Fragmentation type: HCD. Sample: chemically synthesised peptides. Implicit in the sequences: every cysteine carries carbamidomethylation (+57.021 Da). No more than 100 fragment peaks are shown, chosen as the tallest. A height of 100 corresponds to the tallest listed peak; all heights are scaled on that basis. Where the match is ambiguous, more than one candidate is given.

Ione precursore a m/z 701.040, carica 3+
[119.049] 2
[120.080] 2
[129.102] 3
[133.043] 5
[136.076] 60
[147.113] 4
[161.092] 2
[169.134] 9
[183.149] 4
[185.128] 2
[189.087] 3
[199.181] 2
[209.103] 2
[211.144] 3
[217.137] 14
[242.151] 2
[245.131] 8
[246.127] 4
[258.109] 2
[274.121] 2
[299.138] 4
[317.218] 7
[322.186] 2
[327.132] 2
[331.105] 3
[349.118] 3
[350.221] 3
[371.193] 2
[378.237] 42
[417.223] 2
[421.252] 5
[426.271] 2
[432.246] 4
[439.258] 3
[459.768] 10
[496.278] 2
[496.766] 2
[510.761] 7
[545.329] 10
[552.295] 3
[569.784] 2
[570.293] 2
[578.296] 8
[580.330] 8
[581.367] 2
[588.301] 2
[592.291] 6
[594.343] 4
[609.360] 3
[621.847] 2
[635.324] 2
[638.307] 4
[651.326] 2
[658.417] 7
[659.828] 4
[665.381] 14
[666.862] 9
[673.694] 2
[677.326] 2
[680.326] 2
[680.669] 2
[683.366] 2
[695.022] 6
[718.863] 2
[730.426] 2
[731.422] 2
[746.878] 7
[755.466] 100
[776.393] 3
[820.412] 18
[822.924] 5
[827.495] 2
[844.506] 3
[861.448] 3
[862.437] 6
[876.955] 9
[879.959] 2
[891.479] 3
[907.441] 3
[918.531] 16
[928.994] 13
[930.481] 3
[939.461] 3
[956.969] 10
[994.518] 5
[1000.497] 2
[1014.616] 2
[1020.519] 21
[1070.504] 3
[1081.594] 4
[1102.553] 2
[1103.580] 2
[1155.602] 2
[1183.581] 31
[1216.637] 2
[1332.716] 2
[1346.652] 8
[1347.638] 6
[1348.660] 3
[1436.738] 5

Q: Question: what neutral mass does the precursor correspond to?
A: 2100.098 Da. Working: subtract the proton mass 1.00728 from the m/z, then multiply by 3.

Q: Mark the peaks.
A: 147.11 -> y1 | 317.22 -> y3 | 432.25 -> y4 | 545.33 -> y5 | 658.42 -> y6 | 755.47 -> y7 | 378.24 -> y7++ | 918.53 -> y8 | 459.77 -> y8++ | 1081.59 -> y9 | 1436.74 -> y12 | 718.86 -> y12++ | 822.92 -> y14++ | 928.99 -> y16++ | 994.52 -> y17++ | 245.13 -> b2 | 594.34 -> b5 | 665.38 -> b6 | 891.48 -> b8 | 1020.52 -> b9 | 510.76 -> b9++ | 1183.58 -> b10 | 592.29 -> b10++ | 1346.65 -> b11 | 129.10 -> y1-H2O | 217.14 -> a2 | 183.15 -> int(PI-CO) | 209.10 -> int(HA) | 211.14 -> int(PI) | 299.14 -> int(YY-CO) | 322.19 -> int(IHA) | 327.13 -> int(YY) | 350.22 -> int(VIH) | 421.25 -> int(VIHA) | 439.26 -> int(PILD) | 496.28 -> int(PILDG) | 609.36 -> int(PILDGL) | 136.08 -> Imm-Y

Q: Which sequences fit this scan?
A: LMVIHAPEEYYPILDGLK
Estimated probability: 99%
Runners-up: none

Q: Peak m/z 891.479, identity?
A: m/z: 891.479 | Ion: b8 | Description: the first 8 residues (LMVIHAPE), charge 1+